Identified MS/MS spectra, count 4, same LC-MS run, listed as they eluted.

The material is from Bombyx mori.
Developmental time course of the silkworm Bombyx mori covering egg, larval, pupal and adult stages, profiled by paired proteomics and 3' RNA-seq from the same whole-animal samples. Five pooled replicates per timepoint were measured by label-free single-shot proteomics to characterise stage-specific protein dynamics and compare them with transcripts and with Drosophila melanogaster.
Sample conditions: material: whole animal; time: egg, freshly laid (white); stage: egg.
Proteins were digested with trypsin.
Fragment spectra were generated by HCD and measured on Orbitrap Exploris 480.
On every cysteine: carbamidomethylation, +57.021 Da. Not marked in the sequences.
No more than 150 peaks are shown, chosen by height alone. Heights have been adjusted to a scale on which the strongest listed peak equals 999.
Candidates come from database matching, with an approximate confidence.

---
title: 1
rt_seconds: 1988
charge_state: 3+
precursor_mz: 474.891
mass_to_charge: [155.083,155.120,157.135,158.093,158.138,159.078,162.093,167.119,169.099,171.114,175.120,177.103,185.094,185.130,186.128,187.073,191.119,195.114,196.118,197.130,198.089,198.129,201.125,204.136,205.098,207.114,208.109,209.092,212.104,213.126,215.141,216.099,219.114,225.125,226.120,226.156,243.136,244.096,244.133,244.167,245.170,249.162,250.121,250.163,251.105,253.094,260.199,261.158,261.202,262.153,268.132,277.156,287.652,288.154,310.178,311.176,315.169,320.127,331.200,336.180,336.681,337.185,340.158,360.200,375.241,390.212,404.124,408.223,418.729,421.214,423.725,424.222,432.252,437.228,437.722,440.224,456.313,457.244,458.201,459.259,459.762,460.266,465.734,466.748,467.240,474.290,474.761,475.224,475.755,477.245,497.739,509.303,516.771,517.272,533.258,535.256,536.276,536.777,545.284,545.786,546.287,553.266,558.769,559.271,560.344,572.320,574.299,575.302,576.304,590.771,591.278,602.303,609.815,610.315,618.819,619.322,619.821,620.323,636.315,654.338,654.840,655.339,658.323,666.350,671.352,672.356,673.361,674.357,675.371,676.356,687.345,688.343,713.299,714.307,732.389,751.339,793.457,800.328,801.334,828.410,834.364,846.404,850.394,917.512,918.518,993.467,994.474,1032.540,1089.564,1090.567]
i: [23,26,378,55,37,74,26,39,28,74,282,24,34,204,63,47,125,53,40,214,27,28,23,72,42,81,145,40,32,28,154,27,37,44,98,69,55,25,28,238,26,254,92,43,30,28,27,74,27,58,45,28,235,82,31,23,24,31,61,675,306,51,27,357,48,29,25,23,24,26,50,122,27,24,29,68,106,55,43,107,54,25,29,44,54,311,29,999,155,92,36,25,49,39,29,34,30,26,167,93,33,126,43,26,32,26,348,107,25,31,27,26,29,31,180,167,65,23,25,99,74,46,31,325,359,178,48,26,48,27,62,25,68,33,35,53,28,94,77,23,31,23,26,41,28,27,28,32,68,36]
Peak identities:
175.120 y1+
262.153 y2+
375.241 y3+
636.315 y5+
751.339 y6+
440.224 y7++
994.474 y8+
497.739 y8++
533.258 y9++
590.771 y10++
243.136 b2+
158.093 y1-NH3+
572.320 y5-CH4SO+
687.345 y6-CH4SO+
408.223 y7-CH4SO++
558.769 y10-CH4SO++
225.125 b2-H2O+
215.141 a2+
559.271 y10-CH4SO++ M+1
591.278 y10++ M+1
688.343 y6-CH4SO+ M+1
Shortlist: {"EIDADKDNM(ox)LSR": "90%"}
Theoretical neutral mass: 1421.6457 Da

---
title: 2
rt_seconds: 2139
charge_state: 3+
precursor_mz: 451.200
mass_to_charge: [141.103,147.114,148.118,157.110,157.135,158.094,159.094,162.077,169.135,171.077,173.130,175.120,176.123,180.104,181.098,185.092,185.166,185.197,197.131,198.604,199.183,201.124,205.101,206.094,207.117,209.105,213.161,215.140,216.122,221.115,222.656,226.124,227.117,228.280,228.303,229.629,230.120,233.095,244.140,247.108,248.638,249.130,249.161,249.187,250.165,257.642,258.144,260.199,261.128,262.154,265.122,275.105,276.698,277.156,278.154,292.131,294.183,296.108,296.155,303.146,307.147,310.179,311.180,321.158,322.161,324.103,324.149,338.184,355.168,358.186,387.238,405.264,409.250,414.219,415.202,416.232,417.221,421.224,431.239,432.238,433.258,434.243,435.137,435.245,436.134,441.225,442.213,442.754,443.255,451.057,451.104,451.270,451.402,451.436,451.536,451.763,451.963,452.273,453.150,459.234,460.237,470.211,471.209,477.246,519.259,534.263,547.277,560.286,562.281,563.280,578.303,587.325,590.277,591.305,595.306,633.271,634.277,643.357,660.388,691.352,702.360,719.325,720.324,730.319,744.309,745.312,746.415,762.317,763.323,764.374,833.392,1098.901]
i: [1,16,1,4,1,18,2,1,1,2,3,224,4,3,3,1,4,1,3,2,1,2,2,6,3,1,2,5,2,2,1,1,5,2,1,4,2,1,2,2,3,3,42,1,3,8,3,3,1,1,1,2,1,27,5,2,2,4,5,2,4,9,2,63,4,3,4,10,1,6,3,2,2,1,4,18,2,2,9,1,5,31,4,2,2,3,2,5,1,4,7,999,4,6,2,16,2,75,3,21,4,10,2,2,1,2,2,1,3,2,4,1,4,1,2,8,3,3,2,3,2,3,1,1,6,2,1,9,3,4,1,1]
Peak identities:
147.114 y1+
310.179 y2+
470.211 y3+
633.271 y4+
762.317 y5+
244.140 b2+
358.186 b3+
459.234 b4+
230.120 b4++
590.277 b5+
719.325 b6+
744.309 y5-H2O+
227.117 b2-NH3+
441.225 b4-H2O+
442.213 b4-NH3+
221.115 b4-H2O++
431.239 a4+
562.281 a5+
148.118 y1+ M+1
311.180 y2+ M+1
432.238 a4+ M+1
460.237 b4+ M+1
563.280 a5+ M+1
634.277 y4+ M+1
720.324 b6+ M+1
745.312 y5-H2O+ M+1
763.323 y5+ M+1
Shortlist: {"SRNTMEYCYK": "90%"}
Theoretical neutral mass: 1350.5697 Da

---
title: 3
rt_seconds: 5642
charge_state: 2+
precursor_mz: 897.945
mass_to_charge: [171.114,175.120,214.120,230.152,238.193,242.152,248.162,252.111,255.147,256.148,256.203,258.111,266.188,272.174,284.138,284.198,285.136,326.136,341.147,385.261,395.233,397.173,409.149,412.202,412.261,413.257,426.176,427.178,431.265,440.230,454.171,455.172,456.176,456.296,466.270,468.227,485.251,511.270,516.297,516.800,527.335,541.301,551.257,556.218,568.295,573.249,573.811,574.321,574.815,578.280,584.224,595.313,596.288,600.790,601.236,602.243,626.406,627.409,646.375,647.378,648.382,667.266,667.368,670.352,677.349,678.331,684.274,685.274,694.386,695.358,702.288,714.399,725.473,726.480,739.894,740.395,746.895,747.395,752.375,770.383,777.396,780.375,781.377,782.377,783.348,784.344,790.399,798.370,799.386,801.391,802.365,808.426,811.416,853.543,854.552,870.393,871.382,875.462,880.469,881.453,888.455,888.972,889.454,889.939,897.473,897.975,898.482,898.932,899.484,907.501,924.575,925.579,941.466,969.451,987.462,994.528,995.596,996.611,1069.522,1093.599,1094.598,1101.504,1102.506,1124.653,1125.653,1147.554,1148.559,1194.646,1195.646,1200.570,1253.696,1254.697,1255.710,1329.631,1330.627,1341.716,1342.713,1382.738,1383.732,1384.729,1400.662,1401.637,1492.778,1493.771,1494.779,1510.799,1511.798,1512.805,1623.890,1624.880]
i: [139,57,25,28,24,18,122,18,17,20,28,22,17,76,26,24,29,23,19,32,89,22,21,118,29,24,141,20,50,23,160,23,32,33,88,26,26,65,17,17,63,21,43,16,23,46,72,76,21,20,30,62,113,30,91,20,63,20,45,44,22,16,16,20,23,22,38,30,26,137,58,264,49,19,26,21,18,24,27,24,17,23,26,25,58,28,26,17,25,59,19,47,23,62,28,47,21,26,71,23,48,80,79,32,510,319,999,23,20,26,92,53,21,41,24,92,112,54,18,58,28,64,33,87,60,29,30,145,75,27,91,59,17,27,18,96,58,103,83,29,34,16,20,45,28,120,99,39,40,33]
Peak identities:
248.162 y2+
395.233 y3+
466.270 y4+
595.313 y5+
694.386 y6+
808.426 y7+
907.501 y8+
994.528 y9+
1093.599 y10+
1194.646 y11+
1341.716 y12+
739.894 y13++
454.171 b4+
601.236 b5+
702.288 b6+
987.462 b9+
1101.504 b10+
551.257 b10++
1200.570 b11+
600.790 b11++
1329.631 b12+
1400.662 b13+
230.152 y2-H2O+
578.280 y5-NH3+
677.349 y6-NH3+
584.224 b5-NH3+
684.274 b6-H2O+
783.348 b7-H2O+
870.393 b8-H2O+
969.451 b9-H2O+
426.176 a4+
573.249 a5+
485.251 int(HFTV)
427.178 a4+ M+1
455.172 b4+ M+1
602.243 b5+ M+1
685.274 b6-H2O+ M+1
740.395 y13++ M+1
1094.598 y10+ M+1
1102.506 b10+ M+1
1195.646 y11+ M+1
1330.627 b12+ M+1
1342.713 y12+ M+1
Shortlist: {"DSNHFTVSVNVEAFTK": "99%"}
Theoretical neutral mass: 1793.8584 Da

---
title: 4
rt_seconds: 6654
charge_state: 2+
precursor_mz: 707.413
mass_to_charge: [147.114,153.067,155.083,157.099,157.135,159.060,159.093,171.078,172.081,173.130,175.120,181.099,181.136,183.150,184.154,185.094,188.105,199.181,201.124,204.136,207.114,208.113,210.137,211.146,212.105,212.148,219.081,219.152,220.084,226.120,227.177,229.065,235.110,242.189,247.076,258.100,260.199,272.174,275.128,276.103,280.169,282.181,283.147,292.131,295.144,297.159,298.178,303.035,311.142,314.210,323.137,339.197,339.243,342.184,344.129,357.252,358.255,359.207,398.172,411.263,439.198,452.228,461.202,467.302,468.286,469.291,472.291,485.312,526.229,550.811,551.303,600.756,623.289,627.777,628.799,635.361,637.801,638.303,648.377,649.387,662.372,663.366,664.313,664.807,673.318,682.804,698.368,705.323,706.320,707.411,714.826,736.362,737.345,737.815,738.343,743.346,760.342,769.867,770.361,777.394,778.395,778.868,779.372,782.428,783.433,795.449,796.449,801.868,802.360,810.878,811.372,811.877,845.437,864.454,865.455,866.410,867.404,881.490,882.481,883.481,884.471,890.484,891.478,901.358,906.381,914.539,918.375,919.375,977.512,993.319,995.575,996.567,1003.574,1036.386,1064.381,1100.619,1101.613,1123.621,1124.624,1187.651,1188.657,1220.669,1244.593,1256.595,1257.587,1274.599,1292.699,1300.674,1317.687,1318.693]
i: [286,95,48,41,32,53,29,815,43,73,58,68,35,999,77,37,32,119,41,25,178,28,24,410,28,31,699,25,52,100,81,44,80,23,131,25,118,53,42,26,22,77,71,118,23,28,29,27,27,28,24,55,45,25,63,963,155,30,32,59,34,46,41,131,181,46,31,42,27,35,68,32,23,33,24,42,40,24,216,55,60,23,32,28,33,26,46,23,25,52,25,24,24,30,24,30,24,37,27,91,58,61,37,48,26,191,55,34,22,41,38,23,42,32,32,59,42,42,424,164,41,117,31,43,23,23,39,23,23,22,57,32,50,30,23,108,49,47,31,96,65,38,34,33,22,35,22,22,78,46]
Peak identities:
175.120 y1+
272.174 y2+
662.372 y5+
777.394 y6+
890.484 y7+
1003.574 y8+
1100.619 y9+
550.811 y9++
1187.651 y10+
227.177 b2+
314.210 b3+
411.263 b4+
199.181 a2+
707.411 precursor++
778.395 y6+ M+1
1101.613 y9+ M+1
1188.657 y10+ M+1
Shortlist: {"ILSPLLDNYLPR": "90%"}
Theoretical neutral mass: 1412.8028 Da